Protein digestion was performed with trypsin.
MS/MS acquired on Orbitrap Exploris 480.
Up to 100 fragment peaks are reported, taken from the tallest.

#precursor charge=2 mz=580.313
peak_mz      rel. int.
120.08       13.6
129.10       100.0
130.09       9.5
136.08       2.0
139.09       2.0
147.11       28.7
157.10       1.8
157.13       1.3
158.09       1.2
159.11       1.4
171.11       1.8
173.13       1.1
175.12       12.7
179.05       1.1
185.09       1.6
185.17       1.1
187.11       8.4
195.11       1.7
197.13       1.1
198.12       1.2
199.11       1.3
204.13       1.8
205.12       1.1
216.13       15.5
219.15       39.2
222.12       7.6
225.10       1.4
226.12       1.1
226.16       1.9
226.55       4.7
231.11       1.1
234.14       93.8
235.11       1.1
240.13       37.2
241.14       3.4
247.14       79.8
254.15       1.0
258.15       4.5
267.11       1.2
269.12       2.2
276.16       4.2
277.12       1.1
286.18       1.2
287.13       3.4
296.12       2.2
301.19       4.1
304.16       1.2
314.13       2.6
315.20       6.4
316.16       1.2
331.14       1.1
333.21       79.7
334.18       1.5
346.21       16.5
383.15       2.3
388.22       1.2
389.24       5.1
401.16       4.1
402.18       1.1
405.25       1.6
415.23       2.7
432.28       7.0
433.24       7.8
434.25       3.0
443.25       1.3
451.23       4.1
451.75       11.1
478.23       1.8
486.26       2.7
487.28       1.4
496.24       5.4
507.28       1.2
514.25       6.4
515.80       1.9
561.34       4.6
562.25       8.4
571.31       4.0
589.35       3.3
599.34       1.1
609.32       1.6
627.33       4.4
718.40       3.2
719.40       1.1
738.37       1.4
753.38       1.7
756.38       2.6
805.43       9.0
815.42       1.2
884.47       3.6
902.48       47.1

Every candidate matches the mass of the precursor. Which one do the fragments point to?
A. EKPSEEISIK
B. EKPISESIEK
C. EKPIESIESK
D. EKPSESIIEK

It is D, EKPSESIIEK.

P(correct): 99%
Annotation: 129.10 (y1-H2O); 130.09 (y1-NH3); 147.11 (y1); 240.13 (b2-H2O); 258.15 (b2); 276.16 (y2); 286.18 (y5-H2O++); 296.12 (int. PSE-H2O); 314.13 (int. PSE); 389.24 (y3); 401.16 (int. PSES); 443.25 (int. ESII); 451.75 (y8++); 507.28 (y9-NH3++); 514.25 (int. PSESI); 515.80 (y9++); 571.31 (prec-H2O++); 589.35 (y5); 627.33 (int. PSESII); 718.40 (y6); 753.38 (b7-H2O); 805.43 (y7); 884.47 (b8); 902.48 (y8)